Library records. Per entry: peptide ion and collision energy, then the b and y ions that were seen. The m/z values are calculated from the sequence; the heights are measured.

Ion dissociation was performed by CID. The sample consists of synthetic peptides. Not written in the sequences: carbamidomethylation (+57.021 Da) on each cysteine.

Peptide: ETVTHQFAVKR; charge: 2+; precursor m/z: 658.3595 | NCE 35
231.098	3	b2
303.214	15	y2
330.166	2	b3
374.727	2	y6^2
402.282	17	y3
422.203	1	b7^2
431.214	5	b4
443.256	44	y7^2
473.319	30	y4
493.780	82	y8^2
507.256	1	b9^2
543.314	64	y9^2
568.273	14	b5
571.304	3	b10^2
593.838	63	y10^2
620.388	73	y5
696.331	17	b6
748.446	100	y6
843.400	11	b7
885.505	73	y7
914.437	12	b8
986.553	47	y8
1013.505	24	b9
1085.621	7	y9
1141.600	22	b10
1186.669	1	y10

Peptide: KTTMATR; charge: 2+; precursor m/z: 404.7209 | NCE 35
175.119	22	y1
230.150	2	b2
239.626	1	y4^2
267.141	2	b5^2
276.167	100	y2
290.150	2	y5^2
331.198	4	b3
340.673	9	y6^2
462.238	3	b4
478.244	3	y4
533.275	16	b5
579.292	2	y5
634.323	5	b6
680.340	4	y6

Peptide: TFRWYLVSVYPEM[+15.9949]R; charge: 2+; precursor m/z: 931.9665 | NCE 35
322.154	16	y2
405.224	17	b3
449.210	2	y7^2
451.197	1	y3
527.279	2	b8^2
548.250	13	y4
555.287	2	y9^2
576.814	2	b9^2
591.304	4	b4
658.345	2	b10^2
706.872	1	b11^2
711.313	13	y5
754.367	5	b5
771.393	3	b12^2
807.909	7	y12^2
810.381	9	y6
867.451	39	b6
881.443	7	y13^2
897.413	24	y7
966.520	25	b7
996.482	12	y8
1053.552	7	b8
1109.566	10	y9
1152.620	25	b9
1272.629	9	y10
1315.683	54	b10
1412.736	1	b11
1458.709	18	y11
1541.779	100	b12
1688.814	7	b13

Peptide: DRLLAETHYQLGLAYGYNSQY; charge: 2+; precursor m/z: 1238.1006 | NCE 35
385.219	3	b3
397.172	2	y3
498.303	16	b4
511.215	3	y4
569.341	15	b5
614.309	1	b10^2
674.278	4	y5
698.383	38	b6
699.362	13	b12^2
731.299	11	y6
755.904	14	b13^2
791.423	19	b14^2
799.431	20	b7
838.889	2	y14^2
872.954	14	b15^2
889.413	2	y15^2
894.363	48	y7
901.465	14	b16^2
936.490	57	b8
965.400	37	y8
982.997	24	b17^2
989.453	1	y17^2
1040.018	39	b18^2
1045.995	3	y18^2
1078.484	10	y9
1083.534	29	b19^2
1099.553	68	b9
1102.537	3	y19^2
1135.505	35	y10
1147.564	90	b20^2
1180.587	82	y20^2
1227.612	36	b10
1248.589	7	y11
1340.696	100	b11
1376.648	17	y12
1397.717	25	b12
1510.801	100	b13
1539.711	23	y13
1581.838	93	b14
1676.770	16	y14
1744.902	64	b15
1777.818	29	y15
1801.923	13	b16
1906.861	5	y16
1964.986	11	b17
1977.898	7	y17